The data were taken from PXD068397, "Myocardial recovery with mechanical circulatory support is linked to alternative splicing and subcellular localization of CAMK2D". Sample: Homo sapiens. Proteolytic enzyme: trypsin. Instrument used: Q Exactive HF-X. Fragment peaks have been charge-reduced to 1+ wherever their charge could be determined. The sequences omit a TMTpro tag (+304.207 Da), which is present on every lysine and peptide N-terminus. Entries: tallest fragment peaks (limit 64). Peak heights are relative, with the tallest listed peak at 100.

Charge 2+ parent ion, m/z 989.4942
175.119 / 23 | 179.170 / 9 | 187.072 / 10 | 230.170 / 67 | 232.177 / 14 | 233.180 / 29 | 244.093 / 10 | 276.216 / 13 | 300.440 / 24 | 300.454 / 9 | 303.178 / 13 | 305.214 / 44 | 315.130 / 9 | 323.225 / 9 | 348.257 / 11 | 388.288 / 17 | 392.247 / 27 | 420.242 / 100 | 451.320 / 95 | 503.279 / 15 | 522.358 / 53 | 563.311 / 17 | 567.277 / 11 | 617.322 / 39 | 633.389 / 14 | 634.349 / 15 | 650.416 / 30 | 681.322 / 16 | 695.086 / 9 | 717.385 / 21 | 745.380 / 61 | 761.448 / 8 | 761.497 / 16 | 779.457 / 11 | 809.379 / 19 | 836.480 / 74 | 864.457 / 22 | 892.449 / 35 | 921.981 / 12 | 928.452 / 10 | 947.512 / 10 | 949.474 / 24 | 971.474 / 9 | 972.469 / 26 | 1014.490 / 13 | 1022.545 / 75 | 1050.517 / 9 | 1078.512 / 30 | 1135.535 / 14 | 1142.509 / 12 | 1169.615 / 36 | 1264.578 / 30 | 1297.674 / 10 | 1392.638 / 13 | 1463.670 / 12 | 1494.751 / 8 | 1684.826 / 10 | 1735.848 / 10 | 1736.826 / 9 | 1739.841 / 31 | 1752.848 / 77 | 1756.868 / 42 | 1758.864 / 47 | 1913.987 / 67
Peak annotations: int GEG at 244.093, whole tag at 305.214, int GEQ at 315.130, a1+ at 392.247, b1+ at 420.242, y1+ at 451.320, b2-CH4SO+ at 503.279, y2+ at 522.358, b2+ at 567.277, b3-CH4SO+ at 617.322, y3-NH3+ at 633.389, y3+ at 650.416, b3+ at 681.322, b4-CH4SO+ at 745.380, y4-H2O+ at 761.448, y4+ at 779.457, b4+ at 809.379, y5+ at 836.480, b5-CH4SO+ at 892.449, y6-H2O+ at 947.512, b6-CH4SO+ at 949.474, y7+ at 1022.545, b7-CH4SO+ at 1078.512, b8-CH4SO+ at 1135.535, b7+ at 1142.509, y8+ at 1169.615, b9-CH4SO+ at 1264.578, y9+ at 1297.674, b10-CH4SO+ at 1392.638, b11-CH4SO+ at 1463.670, y11-CH4SO+ at 1494.751
Possible identities:
1. DM(ox)NQFGEGEQAK [confident, 99%]
Molecular formula: C71[13C]14H134N18[15N]4O29S
Calculated mass: 1976.9759 Da
Mass error: -1.0 ppm
Matched intensity: 57%
Bond coverage: 10 of 11
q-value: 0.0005
Protein match: Vigilin (HDLBP, Q00341)
Neutral mass: 1976.974 Da